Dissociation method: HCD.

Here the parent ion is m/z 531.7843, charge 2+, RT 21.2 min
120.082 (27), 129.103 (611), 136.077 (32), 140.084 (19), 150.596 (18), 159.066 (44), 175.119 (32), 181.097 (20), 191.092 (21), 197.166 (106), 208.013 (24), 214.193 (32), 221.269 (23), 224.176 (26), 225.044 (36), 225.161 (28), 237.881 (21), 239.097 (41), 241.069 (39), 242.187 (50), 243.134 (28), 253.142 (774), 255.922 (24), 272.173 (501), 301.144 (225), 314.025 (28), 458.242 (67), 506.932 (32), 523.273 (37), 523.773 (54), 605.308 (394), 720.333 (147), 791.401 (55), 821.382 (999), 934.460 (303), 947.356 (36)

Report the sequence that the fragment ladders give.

Converting the precursor at m/z 531.7843 (2+) to neutral mass gives 1061.554 Da.

y series, C-terminal end first, starting from the mass of water plus a proton (19.018):
y1 175.119: +156.101 = R
y2 272.173: +97.054 = P
y? 458.242: +186.069 = a gap (could be W, or A + D, or E + G, in either order)
y? 605.308: +147.066 = F
y? 720.333: +115.025 = D
y? 821.382: +101.049 = T
y? 934.460: +113.078 = L/I
MH+ exceeds the last y ion by 128.10, corresponding to K

The b series is read from the N-terminus and starts from a proton (1.007):
b2 242.187: +241.180 = a gap (could be K + L/I, in either order)
b? 791.401: +549.214 = an unresolved gap
Delta (MH+ - H2O - last b): 253.15 = a gap (could be P + R, in either order)

Partial sequence: KLTDF[186.069]PR. Mass does not tell L from I, so L stands for either.

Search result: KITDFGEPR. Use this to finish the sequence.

186.069: GE, 186.064 by calculation
The peptide's calculated mass is 1061.551 Da.

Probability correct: 99%
Ions assigned:
| m/z | ion |
|---|---|
| 120.082 | Imm-F |
| 175.119 | y1 |
| 214.193 | a2 |
| 224.176 | b2-H2O |
| 225.161 | b2-NH3 |
| 242.187 | b2 |
| 272.173 | y2 |
| 458.242 | y4 |
| 523.273 | precursor-NH3²⁺ |
| 605.308 | y5 |
| 720.333 | y6 |
| 791.401 | b7 |
| 821.382 | y7 |
| 934.460 | y8 |